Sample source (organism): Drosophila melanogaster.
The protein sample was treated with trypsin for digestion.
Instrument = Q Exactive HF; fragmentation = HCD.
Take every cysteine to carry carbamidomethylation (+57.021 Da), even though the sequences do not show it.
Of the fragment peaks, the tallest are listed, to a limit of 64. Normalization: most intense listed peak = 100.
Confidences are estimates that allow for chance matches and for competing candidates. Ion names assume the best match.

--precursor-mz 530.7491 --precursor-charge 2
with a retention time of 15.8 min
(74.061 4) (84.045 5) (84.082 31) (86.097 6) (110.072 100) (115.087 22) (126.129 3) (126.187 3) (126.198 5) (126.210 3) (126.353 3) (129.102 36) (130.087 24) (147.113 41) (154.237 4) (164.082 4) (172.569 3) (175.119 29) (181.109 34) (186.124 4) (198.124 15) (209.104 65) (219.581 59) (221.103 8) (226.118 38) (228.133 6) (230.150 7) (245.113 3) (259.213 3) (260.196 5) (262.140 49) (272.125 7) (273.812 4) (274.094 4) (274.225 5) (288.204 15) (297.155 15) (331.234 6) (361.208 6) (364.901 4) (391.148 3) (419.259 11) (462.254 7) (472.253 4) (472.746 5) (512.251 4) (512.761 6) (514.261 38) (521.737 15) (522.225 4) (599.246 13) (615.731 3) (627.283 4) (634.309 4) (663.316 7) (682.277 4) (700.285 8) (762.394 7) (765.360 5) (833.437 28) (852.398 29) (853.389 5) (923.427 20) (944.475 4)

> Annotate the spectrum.
110.072 imm(H), 209.104 b2, 262.140 y2, 147.113 y1, 129.102 y1-H2O, 181.109 a2, 84.082 imm(K-NH3), 852.398 y8, 130.087 y1-NH3, 923.427 y9, 521.737 parent-H2O 2+, 599.246 b6, 700.285 b7, 462.254 y4, 361.208 y3, 765.360 y7, 74.061 imm(T), 682.277 b7-H2O, 245.113 y2-NH3, 391.148 int. SSTD

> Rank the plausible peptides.
HASSTDTVDK
Match probability: 0.99